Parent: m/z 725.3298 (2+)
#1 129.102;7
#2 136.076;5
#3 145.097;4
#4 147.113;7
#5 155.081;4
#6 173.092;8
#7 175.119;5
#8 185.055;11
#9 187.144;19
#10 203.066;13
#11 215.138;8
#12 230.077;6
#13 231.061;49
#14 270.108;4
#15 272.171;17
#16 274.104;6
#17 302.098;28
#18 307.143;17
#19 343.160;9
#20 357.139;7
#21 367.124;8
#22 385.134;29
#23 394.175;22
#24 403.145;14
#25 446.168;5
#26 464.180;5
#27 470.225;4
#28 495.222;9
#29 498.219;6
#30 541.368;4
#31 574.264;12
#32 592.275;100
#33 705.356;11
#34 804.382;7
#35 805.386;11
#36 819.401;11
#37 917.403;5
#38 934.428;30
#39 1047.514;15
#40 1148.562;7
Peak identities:
129.102 → y1-H2O
145.097 → internal AT-CO
147.113 → y1
155.081 → internal AT-H2O
173.092 → internal AT
187.144 → internal TL-CO
203.066 → a2
215.138 → internal TL
230.077 → internal DN
231.061 → b2
274.104 → a3
302.098 → b3
307.143 → y2
343.160 → internal LDN
385.134 → b4-H2O
394.175 → y3
403.145 → b4
446.168 → internal PTSC[Carbamidomethyl]
495.222 → y4
498.219 → b5-H2O
574.264 → y5-H2O
592.275 → y5
705.356 → y6
819.401 → y7
917.403 → y8-NH3
934.428 → y8
1047.514 → y9
1148.562 → y10
Candidate peptides:
  DDATLDNLPTSC[Carbamidomethyl]K: 0.50
  DDATLDNIPTSC[Carbamidomethyl]K: 0.50

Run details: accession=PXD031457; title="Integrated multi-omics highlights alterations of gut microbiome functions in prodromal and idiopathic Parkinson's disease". Sample conditions: organism: human gut metagenome; material: feces. The proteins underwent trypsin digestion. The mass spectrometer was Q Exactive HF.